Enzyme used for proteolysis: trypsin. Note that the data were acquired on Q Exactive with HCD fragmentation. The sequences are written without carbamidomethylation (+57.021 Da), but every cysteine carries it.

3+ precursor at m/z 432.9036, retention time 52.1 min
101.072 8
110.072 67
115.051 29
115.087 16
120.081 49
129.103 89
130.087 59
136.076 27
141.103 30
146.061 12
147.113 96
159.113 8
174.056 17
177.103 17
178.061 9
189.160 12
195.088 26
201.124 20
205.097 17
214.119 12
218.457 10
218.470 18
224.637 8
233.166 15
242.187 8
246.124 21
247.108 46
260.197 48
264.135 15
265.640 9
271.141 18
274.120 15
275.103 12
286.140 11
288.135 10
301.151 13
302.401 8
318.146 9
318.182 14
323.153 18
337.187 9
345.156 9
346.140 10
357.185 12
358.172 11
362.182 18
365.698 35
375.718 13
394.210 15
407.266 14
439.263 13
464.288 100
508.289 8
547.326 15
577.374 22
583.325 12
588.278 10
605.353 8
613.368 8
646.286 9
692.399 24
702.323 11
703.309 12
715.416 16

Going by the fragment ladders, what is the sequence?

Since the precursor at m/z 432.9036 has charge 3+, its neutral mass is 1295.689 Da.

y series, read from the C-terminus, beginning at water plus a proton (19.018):
y1 147.113: +128.095 = K
y2 260.197: +113.084 = L/I
y3 407.266: +147.069 = F
y4 464.288: +57.022 = G
y5 577.374: +113.086 = L/I
y6 692.399: +115.025 = D
Last y ion to MH+: 604.30 = a gap, not read here

Result: <604.30>DLGFLK, incomplete where a mass is shown. Leu and Ile weigh the same, so both are written L.

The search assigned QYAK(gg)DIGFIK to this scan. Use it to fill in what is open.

The gap of 604.30 is QYAK(gg), calculated 604.297.
Peptide mass: 1295.687 Da (calculated).

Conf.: very strong
Assigned peaks:
mz,ion
464.288,y4
147.113,y1
129.103,y1-H2O
130.087,y1-NH3
120.081,imm F
260.197,y2
136.076,imm Y
692.399,y6
577.374,y5
264.135,a2
274.120,b2-H2O
407.266,y3
318.182,internal IGF
275.103,b2-NH3
703.309,b5-NH3
286.140,internal DIG
702.323,b5-H2O
588.278,b4-NH3
346.140,b3-NH3
345.156,b3-H2O
101.072,a1
242.187,y2-H2O